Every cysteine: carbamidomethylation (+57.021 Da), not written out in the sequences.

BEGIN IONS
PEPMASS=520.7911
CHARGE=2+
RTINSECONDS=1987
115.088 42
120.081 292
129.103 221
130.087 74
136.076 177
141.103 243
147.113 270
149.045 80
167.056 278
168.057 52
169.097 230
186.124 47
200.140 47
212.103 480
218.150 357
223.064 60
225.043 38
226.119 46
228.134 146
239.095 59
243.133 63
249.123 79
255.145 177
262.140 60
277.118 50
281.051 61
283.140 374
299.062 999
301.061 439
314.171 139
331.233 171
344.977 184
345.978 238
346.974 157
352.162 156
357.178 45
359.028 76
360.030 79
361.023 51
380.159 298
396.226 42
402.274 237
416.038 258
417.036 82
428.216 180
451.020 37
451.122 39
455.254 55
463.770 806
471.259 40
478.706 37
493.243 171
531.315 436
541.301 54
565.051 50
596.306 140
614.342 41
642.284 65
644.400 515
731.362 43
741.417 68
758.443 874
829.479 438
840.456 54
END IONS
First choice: GGPANLEAIAK (secure)
Molecular formula: C45H77N13O15 | Calculated mass: 1039.5662 Da | Intensity explained: 62% | Bond coverage: 9 of 10 | Protein: Ethylmalonyl-CoA decarboxylase (ECHDC1, Q9NTX5) | Protein positions: 291-301 | Organism: Homo sapiens | Neutral mass: 1039.568 Da
Annotated peaks: 758.443 is y7, 463.770 is y9^2, 644.400 is y6, 212.103 is b3, 829.479 is y8, 531.315 is y5, 283.140 is b4, 218.150 is y2, 380.159 is b5-NH3, 147.113 is y1, 141.103 is internal-PA-CO, 402.274 is y4, 169.097 is internal-PA, 129.103 is y1-H2O, 428.216 is internal-ANLE, 255.145 is a4, 493.243 is b6-NH3, 331.233 is y3, 228.134 is internal-NL, 596.306 is internal-PANLEA, 314.171 is internal-LEA, 130.087 is y1-NH3, 741.417 is y7-NH3, 243.133 is internal-LE, 455.254 is y9-NH3^2, 200.140 is y2-H2O, 226.119 is internal-GPA, 357.178 is internal-NLE, 396.226 is internal-PANL

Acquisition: Organism of origin: Homo sapiens. The experiment used HCD for fragmentation.